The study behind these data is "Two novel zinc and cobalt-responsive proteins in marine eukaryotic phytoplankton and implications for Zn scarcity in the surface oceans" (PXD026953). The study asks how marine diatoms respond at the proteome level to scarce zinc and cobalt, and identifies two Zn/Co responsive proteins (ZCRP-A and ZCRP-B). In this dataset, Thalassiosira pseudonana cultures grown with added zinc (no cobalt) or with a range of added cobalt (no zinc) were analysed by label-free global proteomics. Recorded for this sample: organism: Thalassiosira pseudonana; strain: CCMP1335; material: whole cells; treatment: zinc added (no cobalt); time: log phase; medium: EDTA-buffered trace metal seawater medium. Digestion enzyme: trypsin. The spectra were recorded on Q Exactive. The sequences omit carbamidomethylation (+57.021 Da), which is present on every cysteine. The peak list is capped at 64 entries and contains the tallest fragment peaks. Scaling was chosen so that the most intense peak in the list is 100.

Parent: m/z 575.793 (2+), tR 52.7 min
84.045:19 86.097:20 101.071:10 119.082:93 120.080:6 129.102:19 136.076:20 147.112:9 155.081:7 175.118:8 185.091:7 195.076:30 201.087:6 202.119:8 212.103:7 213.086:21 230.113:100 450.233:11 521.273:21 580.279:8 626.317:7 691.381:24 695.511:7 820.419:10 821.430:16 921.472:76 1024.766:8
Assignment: TQTEAVATAMK (very high, 99%)
Matched intensity: 59%; Cleavages seen: 6 of 10; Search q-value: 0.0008; Protein match: Synthase of ATP synthase (THAPSDRAFT_29359, B8C8L2); Location: 151-161; Stretches of unproven order: T1-Q2, A5-V6, T8-M10
Ion assignments: {"imm. E-H2O": 84.045, "imm. Q": 101.071, "y1-H2O": 129.102, "y1": 147.112, "int. EA": 201.087, "a2": 202.119, "b2-H2O": 212.103, "b2-NH3": 213.086, "b2": 230.113, "y4": 450.233, "y5": 521.273, "y7": 691.381, "y8": 820.419, "y9": 921.472}